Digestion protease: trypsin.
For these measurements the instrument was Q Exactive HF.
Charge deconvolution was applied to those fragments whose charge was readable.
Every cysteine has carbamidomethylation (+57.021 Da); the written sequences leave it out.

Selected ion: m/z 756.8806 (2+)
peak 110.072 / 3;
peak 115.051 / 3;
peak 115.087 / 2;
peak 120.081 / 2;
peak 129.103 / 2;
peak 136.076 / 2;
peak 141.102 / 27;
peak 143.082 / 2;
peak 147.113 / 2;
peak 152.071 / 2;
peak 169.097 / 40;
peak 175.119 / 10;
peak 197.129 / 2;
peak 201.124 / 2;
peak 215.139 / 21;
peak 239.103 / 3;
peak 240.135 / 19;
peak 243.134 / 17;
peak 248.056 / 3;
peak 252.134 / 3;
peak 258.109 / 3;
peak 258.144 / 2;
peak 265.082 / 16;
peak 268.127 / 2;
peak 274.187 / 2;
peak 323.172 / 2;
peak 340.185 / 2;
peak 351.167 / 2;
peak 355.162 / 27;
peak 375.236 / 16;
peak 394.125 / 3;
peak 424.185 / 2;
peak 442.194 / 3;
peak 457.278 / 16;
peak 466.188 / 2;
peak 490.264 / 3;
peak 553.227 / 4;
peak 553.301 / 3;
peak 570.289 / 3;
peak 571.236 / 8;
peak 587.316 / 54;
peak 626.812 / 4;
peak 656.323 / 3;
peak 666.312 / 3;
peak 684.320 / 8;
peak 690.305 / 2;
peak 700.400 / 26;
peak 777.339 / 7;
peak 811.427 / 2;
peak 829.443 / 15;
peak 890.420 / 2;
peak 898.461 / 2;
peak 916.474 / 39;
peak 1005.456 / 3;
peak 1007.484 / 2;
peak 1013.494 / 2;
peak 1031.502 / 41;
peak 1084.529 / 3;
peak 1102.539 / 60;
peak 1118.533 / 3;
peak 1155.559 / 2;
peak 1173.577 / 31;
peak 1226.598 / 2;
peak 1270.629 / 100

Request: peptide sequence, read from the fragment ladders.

The precursor m/z of 756.8806 at charge 2+ translates to a neutral mass of 1511.747 Da.

Take water plus a proton (19.018) as the start and read the y series from the C-terminus:
y1 175.119: +156.101 = R
y2 274.187: +99.068 = V
y3 375.236: +101.049 = T
y4 490.264: +115.028 = D
y5 587.316: +97.052 = P
y6 700.400: +113.084 = L/I
y7 829.443: +129.043 = E
y8 916.474: +87.031 = S
y9 1031.502: +115.028 = D
y10 1102.539: +71.037 = A
y11 1173.577: +71.038 = A
y12 1270.629: +97.052 = P
Last y ion to whole peptide (MH+): 242.12 = perhaps E + L/I, or K + N (order unknown)

The b series goes from the N-terminus, and its starting value is a proton (1.007):
b2 243.134: +242.127 = perhaps E + L/I, or K + N (order unknown)
b3 340.185: +97.051 = P
b 684.320: +344.135 = a gap that this step does not resolve

The steps fix [242.127 Da]PAADSELPDTVR, where a mass stands for residues that they leave open. Mass does not tell L from I, so L stands for either.

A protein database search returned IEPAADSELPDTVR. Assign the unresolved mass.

IE weighs 242.127, for the gap of 242.127.
Whole peptide: calculated 1511.747 Da, measured 1511.747.

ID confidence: 99%
Identified fragments: internal AA-CO 115.087, internal PA-CO 141.102, internal AA 143.082, internal PA 169.097, y1 175.119, internal TV 201.124, a2 215.139, internal PAA 240.135, b2 243.134, internal AAD 258.109, y2 274.187, b3 340.185, internal PAAD 355.162, y3 375.236, internal PAADS 442.194, y4 490.264, y5-NH3 570.289, internal PAADSE 571.236, y5 587.316, y12-H2O++ 626.812, a7 656.323, b7-H2O 666.312, b7 684.320, y6 700.400, y7-H2O 811.427, y7 829.443, y8-H2O 898.461, y8 916.474, y9-H2O 1013.494, y9 1031.502, y10-H2O 1084.529, y10 1102.539, y11-H2O 1155.559, y11 1173.577, y12 1270.629